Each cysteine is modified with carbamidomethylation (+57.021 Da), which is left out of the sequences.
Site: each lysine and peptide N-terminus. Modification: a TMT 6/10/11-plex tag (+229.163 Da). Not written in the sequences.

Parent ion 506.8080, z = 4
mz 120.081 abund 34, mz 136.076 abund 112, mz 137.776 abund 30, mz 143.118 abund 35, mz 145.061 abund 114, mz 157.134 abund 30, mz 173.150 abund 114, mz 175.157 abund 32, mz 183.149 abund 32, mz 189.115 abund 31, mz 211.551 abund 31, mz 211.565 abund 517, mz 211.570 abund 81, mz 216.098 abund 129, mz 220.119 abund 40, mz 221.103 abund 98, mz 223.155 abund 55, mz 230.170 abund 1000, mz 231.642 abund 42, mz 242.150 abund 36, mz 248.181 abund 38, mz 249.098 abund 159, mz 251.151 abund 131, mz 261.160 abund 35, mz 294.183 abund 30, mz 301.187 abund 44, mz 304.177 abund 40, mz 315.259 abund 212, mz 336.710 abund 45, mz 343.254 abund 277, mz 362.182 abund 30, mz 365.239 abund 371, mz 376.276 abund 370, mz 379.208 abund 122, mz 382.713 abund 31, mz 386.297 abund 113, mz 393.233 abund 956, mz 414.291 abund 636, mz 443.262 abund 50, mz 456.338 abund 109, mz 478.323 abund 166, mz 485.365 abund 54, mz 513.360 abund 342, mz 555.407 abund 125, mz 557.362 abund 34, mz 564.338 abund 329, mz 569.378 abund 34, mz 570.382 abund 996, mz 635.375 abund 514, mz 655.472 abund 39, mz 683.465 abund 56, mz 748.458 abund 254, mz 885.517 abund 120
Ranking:
#1 IAVGISGAIQHLAGMK | very strong, 99%
Elemental formula: C85[13C]8H160N22[15N]2O23S
Theoretical neutral mass: 2023.2018 Da
Backbone bonds with an ion: 10 of 15
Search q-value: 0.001
Taxon: Mus musculus
Specificity: one end was not made by the enzyme
Order not shown by the fragments: S6-Q10, G14-M15
Fragment assignments: 145.061 = internal SG, 216.098 = internal SGA, 223.155 = internal HL-CO, 230.170 = whole tag, 242.150 = internal IQ, 251.151 = internal HL, 315.259 = a1+, 343.254 = b1+, 376.276 = y1+, 379.208 = internal IQH, 386.297 = a2+, 414.291 = b2+, 443.262 = y6++, 485.365 = a3+, 513.360 = b3+, 564.338 = y3+, 570.382 = b4+, 635.375 = y4+, 655.472 = a5+, 683.465 = b5+, 748.458 = y5+, 885.517 = y6+

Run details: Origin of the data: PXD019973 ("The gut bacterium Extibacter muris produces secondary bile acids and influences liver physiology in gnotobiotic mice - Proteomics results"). Sample organism: Mus musculus. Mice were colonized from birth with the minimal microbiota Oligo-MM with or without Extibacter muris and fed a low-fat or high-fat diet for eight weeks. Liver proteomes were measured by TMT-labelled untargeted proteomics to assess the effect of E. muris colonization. Experimental condition: material: liver. Proteolysis was carried out with trypsin. These spectra were measured on Q Exactive HF.